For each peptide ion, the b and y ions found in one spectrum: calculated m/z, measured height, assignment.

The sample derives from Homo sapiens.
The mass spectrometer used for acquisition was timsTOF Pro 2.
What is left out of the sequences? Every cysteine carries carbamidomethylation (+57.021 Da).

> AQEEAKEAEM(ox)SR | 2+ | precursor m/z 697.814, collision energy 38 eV
409.186 53 = y3; 458.188 43 = b4; 738.309 72 = y6; 857.400 73 = b8; 866.404 57 = y7;
937.441 63 = y8; 986.443 100 = b9; 1195.526 79 = y10

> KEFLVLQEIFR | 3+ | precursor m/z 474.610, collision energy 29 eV
518.297 60 = b4; 564.314 71 = y4; 617.366 84 = b5; 692.373 84 = y5; 805.457 100 = y6;
858.508 58 = b7

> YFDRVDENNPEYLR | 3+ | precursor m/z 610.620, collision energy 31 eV
520.228 68 = b8 2+; 577.249 68 = b9 2+; 580.309 100 = y4; 677.362 63 = y5; 791.405 32 = y6;
796.362 44 = b6; 905.448 38 = y7; 925.405 52 = b7; 1039.448 8 = b8; 1153.491 25 = b9

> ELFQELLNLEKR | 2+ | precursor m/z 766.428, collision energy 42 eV
243.134 81 = b2; 390.202 100 = b3; 545.341 36 = y4; 647.304 42 = b5; 659.383 32 = y5;
760.388 49 = b6; 772.468 43 = y6; 885.552 24 = y7; 1014.594 67 = y8; 1142.653 23 = y9